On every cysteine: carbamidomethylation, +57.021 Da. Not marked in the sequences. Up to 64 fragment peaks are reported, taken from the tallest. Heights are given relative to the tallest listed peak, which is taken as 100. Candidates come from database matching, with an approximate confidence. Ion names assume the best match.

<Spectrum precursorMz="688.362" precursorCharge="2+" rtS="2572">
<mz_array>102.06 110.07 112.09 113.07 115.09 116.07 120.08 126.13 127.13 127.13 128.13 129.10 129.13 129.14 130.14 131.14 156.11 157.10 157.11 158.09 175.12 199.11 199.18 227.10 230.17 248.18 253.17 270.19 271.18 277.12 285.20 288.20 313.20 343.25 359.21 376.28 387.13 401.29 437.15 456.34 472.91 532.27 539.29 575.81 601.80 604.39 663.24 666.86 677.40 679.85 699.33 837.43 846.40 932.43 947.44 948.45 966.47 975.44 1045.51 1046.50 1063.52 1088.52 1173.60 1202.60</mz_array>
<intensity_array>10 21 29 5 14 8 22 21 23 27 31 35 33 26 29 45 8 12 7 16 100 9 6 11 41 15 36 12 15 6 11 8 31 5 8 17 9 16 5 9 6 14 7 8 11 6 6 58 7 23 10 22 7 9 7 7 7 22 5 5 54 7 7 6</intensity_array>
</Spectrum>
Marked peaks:
102.06 immonium E
112.09 immonium R-NH3
120.08 immonium F
129.10 a1
157.10 b1
157.11 y1-H2O
158.09 y1-NH3
175.12 y1
199.11 PE-CO internal
227.10 PE internal
270.19 y2-H2O
271.18 y2-NH3
277.12 FE internal
285.20 a2
288.20 y2
313.20 b2
387.13 PEC internal
401.29 y3
437.15 ECF internal
532.27 y8^2
539.29 b4
601.80 y9-NH3^2
663.24 PECFE internal
677.40 y5
679.85 precursor-NH3^2
699.33 b5
837.43 y6
846.40 b6
947.44 a7
948.45 a7 isotope
966.47 y7
975.44 b7
1045.51 y8-H2O
1046.50 y8-NH3
1063.52 y8
1088.52 b8
1202.60 y9-NH3
Assignment: (+43.01)-IRPECFELLR, probability 99%
Theoretical neutral mass: 1374.7078 Da | Explained intensity: 53% | Bond coverage: 9 of 9 | Organism: Homo sapiens | Neutral mass: 1374.709 Da | Order taken from the database: none

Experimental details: The sample was taken from Homo sapiens. Conditions of this sample: strain: U1810; material: lung cancer cell line cells; time: 32 h after transfection; method: TMT-10plex, HiRIEF, Q Exactive. For digestion, trypsin was used. Fragmentation was done with HCD.